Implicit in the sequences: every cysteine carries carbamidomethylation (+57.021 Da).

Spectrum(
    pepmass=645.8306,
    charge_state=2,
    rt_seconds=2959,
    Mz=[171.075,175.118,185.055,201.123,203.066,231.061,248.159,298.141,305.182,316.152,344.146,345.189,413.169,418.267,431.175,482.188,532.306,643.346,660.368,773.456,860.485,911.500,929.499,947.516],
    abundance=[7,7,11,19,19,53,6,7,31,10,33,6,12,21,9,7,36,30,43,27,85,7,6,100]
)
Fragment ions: 201.123 internal LS, 203.066 a2+, 231.061 b2+, 248.159 y2+, 305.182 y3+, 316.152 a3+, 344.146 b3+, 413.169 b4-H2O+, 418.267 y4+, 431.175 b4+, 532.306 y5+, 643.346 y6-NH3+, 660.368 y6+, 773.456 y7+, 860.485 y8+, 929.499 y9-H2O+, 947.516 y9+
Putative peptide: DDLSSIQNLGTK
Confidence: high, 99%
Calculated mass: 1289.6463 Da
Mass error: +0.3 ppm
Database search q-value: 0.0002
Neutral mass: 1289.647 Da

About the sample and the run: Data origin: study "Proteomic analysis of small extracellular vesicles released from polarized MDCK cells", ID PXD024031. Species: Canis lupus familiaris. The study asks whether polarized epithelial cells release distinct types of small extracellular vesicles from their apical and basolateral sides. Small extracellular vesicles were isolated from the conditioned media of polarized MDCK cells grown on culture inserts and analysed by shotgun proteomics. Sample details: strain: MDCK; material: small extracellular vesicles (100,000 g pellet) from conditioned medium; medium: culture medium without fetal bovine serum. Protease used: trypsin. The instrument in this experiment was Q Exactive.